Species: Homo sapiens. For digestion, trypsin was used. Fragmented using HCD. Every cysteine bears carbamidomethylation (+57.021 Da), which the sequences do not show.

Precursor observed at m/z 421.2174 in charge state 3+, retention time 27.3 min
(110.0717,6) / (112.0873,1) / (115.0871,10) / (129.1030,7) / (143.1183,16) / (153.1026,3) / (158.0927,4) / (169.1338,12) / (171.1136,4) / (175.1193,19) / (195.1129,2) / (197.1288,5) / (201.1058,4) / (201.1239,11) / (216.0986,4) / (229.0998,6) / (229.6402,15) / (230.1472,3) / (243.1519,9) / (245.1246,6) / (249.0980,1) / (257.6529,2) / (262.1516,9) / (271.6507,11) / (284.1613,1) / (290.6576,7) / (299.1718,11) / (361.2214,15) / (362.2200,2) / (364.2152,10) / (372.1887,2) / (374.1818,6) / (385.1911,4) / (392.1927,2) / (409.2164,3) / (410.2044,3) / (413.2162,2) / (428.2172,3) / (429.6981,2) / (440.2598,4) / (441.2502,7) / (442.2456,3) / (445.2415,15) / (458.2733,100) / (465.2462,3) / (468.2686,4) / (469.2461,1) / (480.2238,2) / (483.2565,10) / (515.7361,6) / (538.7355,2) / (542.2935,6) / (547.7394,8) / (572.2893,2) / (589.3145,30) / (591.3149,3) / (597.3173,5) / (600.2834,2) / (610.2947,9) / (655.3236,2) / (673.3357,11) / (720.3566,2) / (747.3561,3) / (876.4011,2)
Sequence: TKSQPMMPVSR
Probability: 0.98
Mods: none
Species: Homo sapiens
Measured neutral mass: 1260.630 Da
Order taken from the database: T1-K2, S3-Q4
Annotation: y1 at 175.1193 | y2 at 262.1516 | y3 at 361.2214 | y4 at 458.2733 | y4++ at 229.6402 | y5 at 589.3145 | y6 at 720.3566 | b2 at 230.1472 | b4 at 445.2415 | b5 at 542.2935 | b5++ at 271.6507 | b6 at 673.3357 | y1-NH3 at 158.0927 | y2-NH3 at 245.1246 | y4-H2O at 440.2598 | y4-NH3 at 441.2502 | y5-NH3 at 572.2893 | b3-H2O at 299.1718 | b4-NH3 at 428.2172 | b6-H2O at 655.3236 | internal PV-CO at 169.1338 | internal PV at 197.1288 | internal PM-CO at 201.1058 | internal SQ at 216.0986 | internal PM at 229.0998 | internal PVS at 284.1613 | imm(R-NH3) at 112.0873